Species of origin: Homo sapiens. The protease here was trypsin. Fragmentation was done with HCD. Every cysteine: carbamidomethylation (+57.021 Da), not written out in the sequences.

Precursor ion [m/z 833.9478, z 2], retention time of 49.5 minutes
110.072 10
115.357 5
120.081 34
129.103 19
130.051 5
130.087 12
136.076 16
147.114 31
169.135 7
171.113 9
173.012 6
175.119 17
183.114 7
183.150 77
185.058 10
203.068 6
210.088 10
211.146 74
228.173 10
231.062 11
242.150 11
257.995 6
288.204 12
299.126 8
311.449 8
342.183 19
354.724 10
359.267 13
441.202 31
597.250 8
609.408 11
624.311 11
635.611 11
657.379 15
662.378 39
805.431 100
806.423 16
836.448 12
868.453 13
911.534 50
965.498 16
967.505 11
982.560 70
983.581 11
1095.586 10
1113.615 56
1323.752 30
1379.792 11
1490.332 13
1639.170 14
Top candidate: DDLPLMANTSHILVK
Probability: 0.99
Mods: none
Intensity explained: 32%
Cleavages seen: 8 of 14
Species: Homo sapiens
Measured neutral mass: 1665.881 Da
Peaks accounted for: 1113.615: y10, 911.534: y8, 662.378: y12++, 147.114: y1, 441.202: b4, 1323.752: y12, 129.103: y1-H2O, 359.267: y3, 130.087: y1-NH3, 231.062: b2, 609.408: y5, 110.072: imm(H), 228.173: y2-H2O, 203.068: a2